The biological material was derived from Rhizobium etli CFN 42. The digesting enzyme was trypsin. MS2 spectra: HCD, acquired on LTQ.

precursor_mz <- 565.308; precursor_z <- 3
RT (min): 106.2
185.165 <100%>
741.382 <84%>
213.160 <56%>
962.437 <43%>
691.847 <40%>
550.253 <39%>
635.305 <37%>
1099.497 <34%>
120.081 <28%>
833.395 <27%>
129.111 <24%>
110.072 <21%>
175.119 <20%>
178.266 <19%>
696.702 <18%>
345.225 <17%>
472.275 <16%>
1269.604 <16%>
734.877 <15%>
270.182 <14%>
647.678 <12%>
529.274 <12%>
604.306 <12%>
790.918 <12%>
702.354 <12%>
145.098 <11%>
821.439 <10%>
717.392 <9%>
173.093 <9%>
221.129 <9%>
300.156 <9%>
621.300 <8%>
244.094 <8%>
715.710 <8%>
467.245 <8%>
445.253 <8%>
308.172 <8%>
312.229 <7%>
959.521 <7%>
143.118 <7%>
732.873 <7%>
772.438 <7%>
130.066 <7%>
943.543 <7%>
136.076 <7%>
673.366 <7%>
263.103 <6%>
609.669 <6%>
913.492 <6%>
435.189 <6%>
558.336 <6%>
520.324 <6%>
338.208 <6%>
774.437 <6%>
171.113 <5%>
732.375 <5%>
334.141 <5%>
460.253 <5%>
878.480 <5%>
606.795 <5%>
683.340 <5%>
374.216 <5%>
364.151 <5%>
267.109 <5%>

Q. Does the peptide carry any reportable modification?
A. No reportable modification.

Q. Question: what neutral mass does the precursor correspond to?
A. 1692.902 Da, from (m/z − 1.00728) × 3.

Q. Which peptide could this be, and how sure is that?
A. LVVIGLHEMNQDAVR, probability 99%

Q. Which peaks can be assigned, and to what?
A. {"175.12": "y1", "345.23": "y3", "460.25": "y4", "702.35": "y6", "833.40": "y7", "962.44": "y8", "1099.50": "y9", "550.25": "y9++", "606.80": "y10++", "1269.60": "y11", "635.31": "y11++", "691.85": "y12++", "741.38": "y13++", "790.92": "y14++", "213.16": "b2", "312.23": "b3", "683.34": "y12-NH3++", "732.38": "y13-H2O++", "732.87": "y13-NH3++", "185.17": "a2", "143.12": "int. IG-CO", "171.11": "int. IG", "244.09": "int. QD", "267.11": "int. HE", "270.18": "int. VIG", "308.17": "int. GLH", "110.07": "H immonium"}

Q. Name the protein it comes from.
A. Cobalamin biosynthesis protein (cobW, Q2K7B9), residues 328 to 342.

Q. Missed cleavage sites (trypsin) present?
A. It has none.